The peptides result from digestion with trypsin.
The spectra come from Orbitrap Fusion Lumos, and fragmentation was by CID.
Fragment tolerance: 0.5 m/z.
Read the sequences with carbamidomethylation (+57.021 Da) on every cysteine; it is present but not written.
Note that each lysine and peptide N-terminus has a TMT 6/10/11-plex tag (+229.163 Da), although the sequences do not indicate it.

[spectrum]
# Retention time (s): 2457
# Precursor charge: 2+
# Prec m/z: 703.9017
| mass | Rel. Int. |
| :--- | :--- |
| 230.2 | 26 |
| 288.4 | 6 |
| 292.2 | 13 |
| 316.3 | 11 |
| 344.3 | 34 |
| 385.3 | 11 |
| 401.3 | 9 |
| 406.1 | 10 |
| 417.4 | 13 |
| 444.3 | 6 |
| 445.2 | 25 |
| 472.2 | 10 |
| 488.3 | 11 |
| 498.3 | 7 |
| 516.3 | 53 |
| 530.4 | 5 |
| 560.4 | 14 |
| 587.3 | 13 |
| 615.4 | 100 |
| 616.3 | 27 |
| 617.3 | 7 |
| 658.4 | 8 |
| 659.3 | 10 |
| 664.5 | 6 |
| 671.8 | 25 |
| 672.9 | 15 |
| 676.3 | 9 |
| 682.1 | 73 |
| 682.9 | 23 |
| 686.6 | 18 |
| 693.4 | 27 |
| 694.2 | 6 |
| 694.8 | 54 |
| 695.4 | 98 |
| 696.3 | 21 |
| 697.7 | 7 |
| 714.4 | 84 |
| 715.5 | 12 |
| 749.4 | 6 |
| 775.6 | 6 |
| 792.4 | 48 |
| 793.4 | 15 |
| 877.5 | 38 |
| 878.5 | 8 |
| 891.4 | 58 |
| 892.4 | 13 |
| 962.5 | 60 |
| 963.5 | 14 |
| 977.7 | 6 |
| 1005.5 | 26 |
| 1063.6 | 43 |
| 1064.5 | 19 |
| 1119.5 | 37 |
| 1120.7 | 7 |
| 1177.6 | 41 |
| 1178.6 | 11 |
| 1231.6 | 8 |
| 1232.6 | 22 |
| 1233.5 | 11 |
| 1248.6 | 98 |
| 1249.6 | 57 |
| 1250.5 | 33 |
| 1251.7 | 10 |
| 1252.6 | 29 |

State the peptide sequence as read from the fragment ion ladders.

Precursor: m/z 703.9017; charge: 2+; neutral mass: 1405.789 Da.

y series, C-terminal residue first, counted from water plus a proton (19.018):
y2 288.4: +269.4 = a gap that could be L/I + R
y4 530.4: +242.0 = a gap that could be E + L/I, or N + Q
y5 693.4: +163.0 = Y
y6 792.4: +99.0 = V
y7 891.4: +99.0 = V
y8 962.5: +71.1 = A
y9 1063.6: +101.1 = T
MH+ minus the last y ion: 343.2 = N with the terminal +229.16

For the b series, read from the N-terminus and start from a proton (1.007):
b1 344.3: +343.3 = N with the terminal +229.16
b2 445.2: +100.9 = T
b3 516.3: +71.1 = A
b4 615.4: +99.1 = V
b5 714.4: +99.0 = V
b6 877.5: +163.1 = Y
b7 1005.5: +128.0 = Q
b8 1119.5: +114.0 = N
b9 1232.6: +113.1 = L/I
Spacing between the final b ion and MH+ minus water: 156.2 = R

Matched to NTAVVYQNIR, 1405.788 Da calc. Note that the steps do not separate L from I.

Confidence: 99%
Fragment assignments:
mz,ion
615.4,b4
714.4,b5
962.5,y8
891.4,y7
694.8,precursor-18^2+
516.3,b3
792.4,y6
1063.6,y9
877.5,b6
1119.5,b8
344.3,b1
693.4,y5
616.3,b4 isotope
1005.5,b7
445.2,b2
1232.6,b9
1064.5,y9 isotope
793.4,y6 isotope
963.5,y8 isotope
892.4,y7 isotope
587.3,a4
417.4,a2
715.5,b5 isotope
1233.5,b9 isotope
316.3,a1
488.3,a3
385.3,y3-17
676.3,y5-17
878.5,b6 isotope
498.3,b3-18
694.2,y5 isotope
288.4,y2
530.4,y4